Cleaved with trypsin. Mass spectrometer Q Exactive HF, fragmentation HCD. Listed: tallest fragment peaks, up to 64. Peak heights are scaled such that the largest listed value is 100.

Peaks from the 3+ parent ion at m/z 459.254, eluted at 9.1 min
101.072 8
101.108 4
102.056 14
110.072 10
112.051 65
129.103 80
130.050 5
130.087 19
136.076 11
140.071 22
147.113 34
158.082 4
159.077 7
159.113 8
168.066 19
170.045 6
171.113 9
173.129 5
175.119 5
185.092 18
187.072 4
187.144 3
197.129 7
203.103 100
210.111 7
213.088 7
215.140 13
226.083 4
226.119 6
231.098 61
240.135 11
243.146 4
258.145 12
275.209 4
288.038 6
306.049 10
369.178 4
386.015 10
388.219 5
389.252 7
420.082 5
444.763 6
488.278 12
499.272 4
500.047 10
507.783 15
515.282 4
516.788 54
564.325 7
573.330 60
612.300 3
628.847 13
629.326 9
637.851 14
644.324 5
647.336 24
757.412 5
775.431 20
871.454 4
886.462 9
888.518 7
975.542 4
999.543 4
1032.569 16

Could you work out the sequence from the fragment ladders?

Converting the precursor at m/z 459.254 (3+) to neutral mass gives 1374.740 Da.

y ions in order from the C-terminus, measured from water plus a proton (19.018):
y1 147.113: +128.095 = K
y2 275.209: +128.096 = K
y3 389.252: +114.043 = N
y5 647.336: +258.084 = a gap consistent with E + E
y6 775.431: +128.095 = K
y7 888.518: +113.087 = L/I
y8 975.542: +87.024 = S
y9 1032.569: +57.027 = G
From the last y ion up to MH+: 343.18 = a stretch that the mass alone does not identify

So far the sequence reads [gap 343.18]GSLK[gap 258.084]NKK, with masses in place of the unread parts. Any L could be I.

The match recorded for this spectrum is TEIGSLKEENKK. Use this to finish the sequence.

TEI accounts for the 343.18 gap (calc. 343.174).
EE accounts for the 258.084 gap (calc. 258.085).
Whole peptide: calculated 1374.735 Da, measured 1374.740.

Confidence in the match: confident
Peak annotations:
ion	m/z
y1	147.113
y2	275.209
y3	389.252
y5	647.336
y6	775.431
y6^2+	388.219
y7	888.518
y7^2+	444.763
y8	975.542
y8^2+	488.278
y9	1032.569
y9^2+	516.788
y10^2+	573.330
y11^2+	637.851
b2	231.098
y1-H2O	129.103
y1-NH3	130.087
y5-H2O	629.326
y9-H2O^2+	507.783
y10-H2O^2+	564.325
y11-H2O^2+	628.847
b2-H2O	213.088
a2	203.103
int. IG	171.113
int. KE-H2O	240.135
int. NK	243.146
int. KE	258.145
imm(K)	101.108
imm(E)	102.056